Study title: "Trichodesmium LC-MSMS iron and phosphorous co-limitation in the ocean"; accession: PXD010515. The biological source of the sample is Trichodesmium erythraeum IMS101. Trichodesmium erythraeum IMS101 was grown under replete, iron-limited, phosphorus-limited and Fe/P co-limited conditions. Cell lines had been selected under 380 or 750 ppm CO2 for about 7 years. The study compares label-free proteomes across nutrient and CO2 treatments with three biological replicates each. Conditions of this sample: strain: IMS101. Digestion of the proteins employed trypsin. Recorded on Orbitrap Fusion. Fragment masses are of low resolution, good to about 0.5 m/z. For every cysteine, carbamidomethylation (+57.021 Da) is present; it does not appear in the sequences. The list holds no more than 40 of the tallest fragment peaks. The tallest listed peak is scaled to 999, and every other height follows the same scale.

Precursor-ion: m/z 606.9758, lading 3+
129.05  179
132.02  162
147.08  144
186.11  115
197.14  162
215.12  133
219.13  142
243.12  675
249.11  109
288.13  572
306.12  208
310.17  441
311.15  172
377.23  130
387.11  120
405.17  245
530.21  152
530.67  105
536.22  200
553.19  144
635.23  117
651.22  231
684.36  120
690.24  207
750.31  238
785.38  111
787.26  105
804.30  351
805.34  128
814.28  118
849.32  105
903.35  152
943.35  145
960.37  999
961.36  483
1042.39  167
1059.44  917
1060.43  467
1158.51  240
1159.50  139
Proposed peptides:
1. GGQIGTFVVGVNHQDYK, very high
Monoisotopic mass: 1817.9060 Da
Error: -0.3 ppm
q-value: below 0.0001
Protein: Glyceraldehyde-3-phosphate dehydrogenase (Tery_4030, Q10XH6)
Organism: Trichodesmium erythraeum
What each peak is: y_1 +K = 147.08, y_2 +Y = 310.17, y_4 +QD = 553.19, y_5 +H = 690.24, y_6 +N = 804.30, y_7 +V = 903.35, y_8 +G = 960.37, y_9 +V = 1059.44, y_9++ = 530.21, y_10 +V = 1158.51, y_10+++ = 387.11, b_3 +GGQ = 243.12, y_1-H2O = 129.05, y_4-NH3 = 536.22, y_6-NH3 = 787.26, y_8-NH3 = 943.35, y_9-NH3 = 1042.39, a_3 = 215.12, y_6 isotope = 805.34, y_8 isotope = 961.36, y_9 isotope = 1060.43, y_10 isotope = 1159.50